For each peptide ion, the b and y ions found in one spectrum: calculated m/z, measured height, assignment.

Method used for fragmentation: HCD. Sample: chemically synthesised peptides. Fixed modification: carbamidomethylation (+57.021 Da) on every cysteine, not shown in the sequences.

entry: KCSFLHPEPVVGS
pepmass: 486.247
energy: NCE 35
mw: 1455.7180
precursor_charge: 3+
m/e  Int.  annotation
106.050  100  y1
163.071  67  y2
262.140  6  y3
289.133  6  b2
387.192  22  b6++
435.718  4  b7++
500.239  94  b8++
548.766  66  b9++
584.803  29  y11++
598.300  63  b10++
636.317  19  b5
773.376  86  b6
999.472  33  b8
1195.593  6  b10

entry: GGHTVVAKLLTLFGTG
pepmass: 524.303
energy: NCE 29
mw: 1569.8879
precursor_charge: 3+
m/e  Int.  annotation
177.087  73  y2
234.108  27  y3
252.109  32  b3
353.157  30  b4
375.716  8  b8++
381.177  12  y4
432.259  45  b9++
452.225  43  b5
488.801  40  b10++
539.324  55  b11++
551.294  50  b6
595.309  8  y6
595.866  100  b12++
622.331  58  b7
660.400  20  y13++
669.401  27  b13++
697.911  20  b14++
750.426  15  b8
863.510  10  b9
976.594  8  b10

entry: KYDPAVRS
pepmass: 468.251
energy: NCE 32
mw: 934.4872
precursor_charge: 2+
m/e  Int.  annotation
292.166  3  b2
407.193  8  b3
432.257  2  y4
529.309  100  y5
644.336  19  y6
807.400  23  y7

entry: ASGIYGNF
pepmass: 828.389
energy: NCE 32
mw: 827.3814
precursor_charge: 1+
m/e  Int.  annotation
159.076  12  b2
166.086  9  y1
216.098  31  b3
280.129  53  y2
329.182  100  b4
337.151  30  y3
492.245  24  b5
500.214  61  y4
549.267  11  b6
663.310  10  b7

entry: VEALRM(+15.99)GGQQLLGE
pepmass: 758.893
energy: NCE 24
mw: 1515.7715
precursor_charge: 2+
m/e  Int.  annotation
148.060  4  y1
205.082  9  y2
229.118  7  b2
300.155  7  b3
318.166  19  y3
413.239  2  b4
431.250  8  y4
479.742  2  b9++
543.772  66  b10++
559.309  4  y5
569.341  4  b5
600.314  100  b11++
644.838  4  y12++
656.856  42  b12++
685.366  11  b13++
687.367  1  y6
709.359  1  y13++
716.376  3  b6
773.397  3  b7
801.410  2  y8
830.419  4  b8
948.445  2  y9
958.477  10  b9
1086.536  17  b10
1104.547  5  y10
1199.620  27  b11
1217.631  2  y11
1288.668  4  y12
1312.704  3  b12

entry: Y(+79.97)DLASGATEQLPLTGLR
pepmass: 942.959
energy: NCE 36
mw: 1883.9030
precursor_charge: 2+
m/e  Int.  annotation
175.119  16  y1
288.203  2  y2
345.224  14  y3
359.064  23  b2
446.272  13  y4
472.148  16  b3
543.185  4  b4
559.356  5  y5
656.409  100  y6
769.493  31  y7
897.552  27  y8
1026.594  23  y9
1127.642  46  y10
1198.679  15  y11
1255.700  40  y12
1342.733  63  y13
1413.770  17  y14

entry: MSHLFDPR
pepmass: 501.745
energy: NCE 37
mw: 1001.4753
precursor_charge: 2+
m/e  Int.  annotation
175.119  21  y1
272.172  100  y2
356.139  17  b3
469.223  3  b4
647.351  2  y5
731.318  2  b6